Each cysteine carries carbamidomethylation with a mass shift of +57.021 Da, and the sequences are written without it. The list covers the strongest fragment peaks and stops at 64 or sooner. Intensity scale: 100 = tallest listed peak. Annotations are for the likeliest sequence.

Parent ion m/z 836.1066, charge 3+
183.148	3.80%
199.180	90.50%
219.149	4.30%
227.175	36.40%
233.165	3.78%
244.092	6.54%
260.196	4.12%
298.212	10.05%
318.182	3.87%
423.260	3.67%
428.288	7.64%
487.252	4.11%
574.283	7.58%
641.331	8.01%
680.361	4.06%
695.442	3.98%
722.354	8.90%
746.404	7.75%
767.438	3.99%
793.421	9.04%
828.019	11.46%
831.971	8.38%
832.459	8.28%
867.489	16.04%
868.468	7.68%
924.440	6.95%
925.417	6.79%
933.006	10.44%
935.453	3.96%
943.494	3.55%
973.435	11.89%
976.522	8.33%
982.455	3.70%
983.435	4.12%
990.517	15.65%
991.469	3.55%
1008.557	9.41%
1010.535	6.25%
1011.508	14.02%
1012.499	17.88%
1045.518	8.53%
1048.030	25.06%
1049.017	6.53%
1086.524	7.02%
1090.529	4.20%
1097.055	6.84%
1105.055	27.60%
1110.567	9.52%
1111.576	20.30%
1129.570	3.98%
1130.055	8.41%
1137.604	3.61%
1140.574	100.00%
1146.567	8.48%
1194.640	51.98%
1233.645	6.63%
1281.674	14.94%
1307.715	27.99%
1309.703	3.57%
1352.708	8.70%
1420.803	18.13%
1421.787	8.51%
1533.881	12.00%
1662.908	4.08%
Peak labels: {"y2": 260.196, "y3": 423.260, "y5": 680.361, "y8": 1008.557, "y9": 1137.604, "y10": 1194.640, "y11": 1307.715, "y12": 1420.803, "y13": 1533.881, "y13²⁺": 767.438, "y14": 1662.908, "y14²⁺": 831.971, "y15²⁺": 867.489, "y16²⁺": 933.006, "y17²⁺": 990.517, "y18²⁺": 1048.030, "y19²⁺": 1105.055, "y20²⁺": 1140.574, "b2": 227.175, "b3": 298.212, "b9": 973.435, "b10": 1086.524, "a2": 199.180}
Candidate sequences:
- LIANDDMAELLLGESKLEQYLK, 99%
Chemical formula: C111H184N26O37S | Error: -2.3 ppm | Share of listed intensity explained: 62% | Backbone bonds with an ion: 16 of 21 | Source protein: Tetratricopeptide repeat protein 7B (TTC7B, Q86TV6) | Protein's organism: Homo sapiens | Measured neutral mass: 2505.298 Da | Residues whose order the peaks leave open: S15-L17, E18-Q19, L21-K22

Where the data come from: The sample material stems from Homo sapiens. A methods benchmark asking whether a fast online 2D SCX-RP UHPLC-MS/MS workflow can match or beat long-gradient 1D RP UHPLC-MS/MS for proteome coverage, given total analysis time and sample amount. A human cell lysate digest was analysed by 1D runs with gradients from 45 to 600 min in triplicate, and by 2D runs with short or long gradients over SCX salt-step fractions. Recorded for this sample: run type: fraction series; material: cell lysate tryptic digest; method: 2D SCX-RP UHPLC-MS/MS, long gradients; fraction: SCX 50 mM salt step. Enzyme used for proteolysis: trypsin. Precursors were fragmented using HCD.